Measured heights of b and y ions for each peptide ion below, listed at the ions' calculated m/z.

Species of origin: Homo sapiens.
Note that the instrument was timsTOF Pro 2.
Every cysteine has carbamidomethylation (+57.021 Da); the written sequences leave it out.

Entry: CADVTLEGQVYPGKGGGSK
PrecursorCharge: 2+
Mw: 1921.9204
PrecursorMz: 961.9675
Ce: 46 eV
mz_array: [347.102, 348.188, 405.209, 446.170, 547.218, 590.326, 660.302, 687.378, 789.345, 846.366, 850.442, 949.510, 974.425, 1073.493, 1134.590, 1236.557, 1263.633, 1376.717]
intensity_array: [47, 5, 73, 53, 27, 27, 66, 100, 19, 35, 30, 26, 19, 33, 46, 21, 31, 24]
assignment: ["b3", "y4", "y5", "b4", "b5", "y7", "b6", "y8", "b7", "b8", "y9", "y10", "b9", "b10", "y12", "b11", "y13", "y14"]

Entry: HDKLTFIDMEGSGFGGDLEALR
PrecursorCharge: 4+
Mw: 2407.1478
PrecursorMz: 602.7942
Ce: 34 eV
mz_array: [488.283, 551.273, 601.367, 644.306, 716.394, 773.415, 830.437, 977.505, 1230.582, 1431.657]
intensity_array: [31, 100, 33, 60, 49, 33, 33, 27, 36, 31]
assignment: ["y4", "b9^2", "y5", "b11^2", "y6", "y7", "y8", "y9", "b10", "b13"]

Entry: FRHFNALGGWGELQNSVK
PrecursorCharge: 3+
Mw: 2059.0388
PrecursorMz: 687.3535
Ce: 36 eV
mz_array: [333.213, 351.677, 387.196, 441.236, 443.738, 447.256, 472.248, 500.759, 530.775, 575.315, 588.304, 593.799, 622.310, 686.831, 688.399, 702.347, 773.384, 817.441, 874.463, 886.468, 943.490, 1000.511, 1060.542, 1117.564, 1174.585, 1186.590, 1287.669, 1372.655]
intensity_array: [5, 53, 100, 53, 89, 59, 59, 74, 54, 39, 32, 57, 32, 80, 60, 26, 56, 44, 98, 50, 30, 43, 22, 14, 54, 28, 83, 57]
assignment: ["y3", "b5^2", "b6^2", "b3", "b7^2", "y4", "b8^2", "b9^2", "y9^2", "y5", "b4", "b10^2", "b11^2", "b12^2", "y6", "b5", "b6", "y7", "y8", "b7", "b8", "b9", "y9", "y10", "y11", "b10", "y12", "b12"]

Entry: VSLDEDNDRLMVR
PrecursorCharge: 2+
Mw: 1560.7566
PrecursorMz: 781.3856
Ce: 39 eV
mz_array: [674.413, 773.331, 888.358, 1044.459, 1147.552, 1288.584]
intensity_array: [82, 100, 59, 33, 9, 42]
assignment: ["y5", "b7", "b8", "b9", "y9", "b11"]

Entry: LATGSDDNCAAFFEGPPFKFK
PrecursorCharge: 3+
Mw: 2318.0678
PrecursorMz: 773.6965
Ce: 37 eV
mz_array: [382.229, 763.450, 774.326, 820.472, 887.917, 949.514, 988.946, 1017.457, 1067.981, 1076.431, 1086.988, 1096.583, 1103.499, 1243.651, 1314.688]
intensity_array: [83, 18, 58, 41, 54, 100, 52, 67, 88, 45, 99, 20, 63, 53, 62]
assignment: ["y6^2", "y6", "b8", "y7", "y15^2", "y8", "y17^2", "y18^2", "y19^2", "b11", "b20^2", "y9", "y20^2", "y10", "y11"]

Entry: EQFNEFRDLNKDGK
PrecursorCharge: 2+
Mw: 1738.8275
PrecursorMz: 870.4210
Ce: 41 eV
mz_array: [648.262, 674.383, 951.432, 1092.580, 1293.586, 1536.708]
intensity_array: [100, 68, 64, 68, 81, 46]
assignment: ["b5", "y6", "b7", "y9", "b10", "b12"]

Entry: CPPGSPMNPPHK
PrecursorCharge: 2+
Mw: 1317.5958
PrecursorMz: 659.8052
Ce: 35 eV
mz_array: [258.091, 355.143, 478.277, 820.413, 964.467, 1061.520]
intensity_array: [100, 73, 62, 30, 51, 52]
assignment: ["b2", "b3", "y4", "y7", "y9", "y10"]

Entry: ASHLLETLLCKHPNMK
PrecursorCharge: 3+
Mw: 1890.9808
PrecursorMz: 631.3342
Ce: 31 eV
mz_array: [296.135, 392.196, 409.219, 489.249, 489.785, 514.262, 522.303, 621.328, 626.308, 633.847, 651.346, 685.850, 742.392, 752.394, 754.403, 798.934, 807.925, 865.478, 867.463, 1027.518]
intensity_array: [100, 47, 39, 37, 54, 53, 31, 54, 44, 65, 58, 67, 53, 33, 33, 48, 64, 50, 50, 45]
assignment: ["b3", "y3", "b4", "y4", "b9^2", "y8^2", "b5", "y10^2", "y5", "b11^2", "b6", "y11^2", "y12^2", "b7", "y6", "y13^2", "b14^2", "b8", "y14^2", "y8"]

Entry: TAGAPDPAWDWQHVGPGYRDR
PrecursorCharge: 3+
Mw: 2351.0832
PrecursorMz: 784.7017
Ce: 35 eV
mz_array: [230.114, 301.151, 398.203, 513.230, 528.770, 685.839, 836.392, 867.400, 872.397, 920.437, 977.951, 1026.477, 1061.996, 1090.506, 1126.025]
intensity_array: [52, 86, 41, 70, 49, 41, 51, 20, 38, 74, 5, 100, 15, 50, 79]
assignment: ["b3", "b4", "b5", "b6", "y9^2", "y11^2", "y13^2", "b9", "b17^2", "y15^2", "y16^2", "y17^2", "y18^2", "y19^2", "y20^2"]

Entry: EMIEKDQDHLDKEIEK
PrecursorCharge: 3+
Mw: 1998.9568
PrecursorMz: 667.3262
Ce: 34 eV
mz_array: [374.174, 389.239, 503.217, 506.277, 518.282, 563.745, 620.287, 627.820, 631.312, 646.377, 677.801, 741.848, 746.339, 749.381, 761.404, 806.370, 813.902, 870.444, 874.488, 927.433, 935.964, 989.424, 1011.547, 1369.659]
intensity_array: [36, 29, 42, 58, 35, 47, 44, 37, 55, 42, 25, 31, 28, 39, 10, 18, 17, 47, 38, 100, 34, 20, 33, 56]
assignment: ["b3", "y3", "b4", "y8^2", "y4", "b9^2", "b10^2", "y10^2", "b5", "y5", "b11^2", "b12^2", "b6", "y12^2", "y6", "b13^2", "y13^2", "y14^2", "y7", "b15^2", "y15^2", "b8", "y8", "y11"]